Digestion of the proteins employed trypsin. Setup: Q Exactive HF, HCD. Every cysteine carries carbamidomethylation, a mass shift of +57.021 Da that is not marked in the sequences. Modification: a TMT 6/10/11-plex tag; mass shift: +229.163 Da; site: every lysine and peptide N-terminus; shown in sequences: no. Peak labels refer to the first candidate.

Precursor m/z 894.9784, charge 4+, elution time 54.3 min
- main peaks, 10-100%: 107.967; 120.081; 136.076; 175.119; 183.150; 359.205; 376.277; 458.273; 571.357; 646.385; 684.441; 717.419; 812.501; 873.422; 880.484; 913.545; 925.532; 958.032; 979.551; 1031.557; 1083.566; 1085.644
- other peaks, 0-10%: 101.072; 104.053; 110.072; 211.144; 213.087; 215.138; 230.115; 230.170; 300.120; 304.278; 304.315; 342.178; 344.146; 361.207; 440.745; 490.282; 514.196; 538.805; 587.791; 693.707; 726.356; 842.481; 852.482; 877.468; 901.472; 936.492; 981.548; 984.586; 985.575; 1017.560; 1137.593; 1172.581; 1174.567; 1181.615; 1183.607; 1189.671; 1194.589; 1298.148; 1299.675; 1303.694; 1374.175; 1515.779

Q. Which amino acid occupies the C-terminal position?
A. That is arginine (R).

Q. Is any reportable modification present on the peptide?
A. Negative.

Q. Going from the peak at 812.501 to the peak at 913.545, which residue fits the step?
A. The interval measures 101.044 and matches threonine (T), residue mass 101.048.

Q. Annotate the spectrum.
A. 175.12 = y1 +R | 359.21 = y3 +PS | 458.27 = y4 +V | 571.36 = y5 +L | 684.44 = y6 +L | 812.50 = y7 +Q | 913.55 = y8 +T | 984.59 = y9 +A | 1085.64 = y10 +T | 1303.69 = y12 +SM | 1515.78 = y14 +PD | 1194.59 = y21(2+) | 1299.68 = y23(2+) +PL | 361.21 = b1 +M | 646.39 = b4 +ITA | 717.42 = b5 +A | 880.48 = b6 +Y | 979.55 = b7 +V | 1189.67 = b9 +PL | 901.47 = b14(2+) | 958.03 = b15(2+) +L | 1031.56 = b16(2+) +F | 1137.59 = b18(2+) +PD | 342.18 = y3-NH3 | 936.49 = y17-H2O(2+) | 1172.58 = b19-NH3(2+) | 1374.18 = b23-H2O(2+) | 852.48 = a6 | 183.15 = internal PL-CO | 211.14 = internal PL | 213.09 = internal PD | 215.14 = internal IT | 230.12 = internal TQ | 300.12 = internal PDS | 726.36 = internal PTYHNL | 101.07 = imm Q | 104.05 = imm M | 110.07 = imm H | 120.08 = imm F | 136.08 = imm Y | 230.17 = cleaved tag

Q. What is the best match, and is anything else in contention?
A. MITAAYVPLPTYHNLFPDSMTATQLLVPSR - 99%

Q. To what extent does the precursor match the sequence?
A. Theoretical m/z 894.9754; mass error +3.4 ppm.

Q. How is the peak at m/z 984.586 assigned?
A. The peak at m/z 984.586 belongs to y9, i.e. the last 9 residues (ATQLLVPSR), charge 1+.

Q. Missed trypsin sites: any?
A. None were missed.